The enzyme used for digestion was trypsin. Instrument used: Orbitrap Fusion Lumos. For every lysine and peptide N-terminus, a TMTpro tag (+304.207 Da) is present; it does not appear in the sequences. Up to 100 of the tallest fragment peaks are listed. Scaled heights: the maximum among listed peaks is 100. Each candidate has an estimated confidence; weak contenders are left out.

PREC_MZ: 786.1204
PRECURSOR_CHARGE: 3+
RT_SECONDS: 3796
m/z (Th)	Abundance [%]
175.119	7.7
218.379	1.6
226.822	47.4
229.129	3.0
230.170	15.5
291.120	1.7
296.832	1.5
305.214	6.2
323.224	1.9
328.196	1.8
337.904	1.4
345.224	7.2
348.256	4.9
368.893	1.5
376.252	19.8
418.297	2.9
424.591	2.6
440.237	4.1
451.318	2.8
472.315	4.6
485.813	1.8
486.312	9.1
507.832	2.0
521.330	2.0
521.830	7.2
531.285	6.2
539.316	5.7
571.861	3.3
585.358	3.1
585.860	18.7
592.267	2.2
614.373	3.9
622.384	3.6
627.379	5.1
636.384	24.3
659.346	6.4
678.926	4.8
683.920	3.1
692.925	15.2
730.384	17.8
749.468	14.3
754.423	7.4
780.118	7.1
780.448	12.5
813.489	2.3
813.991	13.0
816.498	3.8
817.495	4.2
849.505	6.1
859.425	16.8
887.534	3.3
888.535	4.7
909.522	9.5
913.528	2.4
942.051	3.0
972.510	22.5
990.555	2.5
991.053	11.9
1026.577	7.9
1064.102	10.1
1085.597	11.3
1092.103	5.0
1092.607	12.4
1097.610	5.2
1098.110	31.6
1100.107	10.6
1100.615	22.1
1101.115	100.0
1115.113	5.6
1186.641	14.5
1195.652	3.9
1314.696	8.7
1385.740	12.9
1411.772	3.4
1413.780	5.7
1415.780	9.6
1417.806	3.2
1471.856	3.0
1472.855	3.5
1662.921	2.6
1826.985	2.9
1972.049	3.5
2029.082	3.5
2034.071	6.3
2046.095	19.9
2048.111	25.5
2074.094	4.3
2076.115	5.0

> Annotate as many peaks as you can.
y1 +R	175.119
y3 +VA	345.224
y5 +GE	531.285
y6 +Q	659.346
y7 +A	730.384
y8 +E	859.425
y9 +L	972.510
y10 +I	1085.597
y11 +T	1186.641
y12 +Q	1314.696
y13 +A	1385.740
y14^2 +K	909.522
y15^2 +Y	991.053
b1 +A	376.252
b2 +Y	539.316
b3^2 +K	486.312
b4^2 +A	521.830
b5^2 +Q	585.860
b6^2 +T	636.384
b7^2 +I	692.925
b8^2 +L	749.468
b9^2 +E	813.991
b10^2 +A	849.505
b11^2 +Q	913.528
b12^2 +G	942.051
y2-NH3	229.129
y3-NH3	328.196
b6-H2O^2	627.379
b7-H2O^2	683.920
a1	348.256
p-H2O^3	780.118
p-NH3^3	780.448
whole tag	305.214

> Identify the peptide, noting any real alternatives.
AYKAQTILEAQGEVAR (prob. 0.99)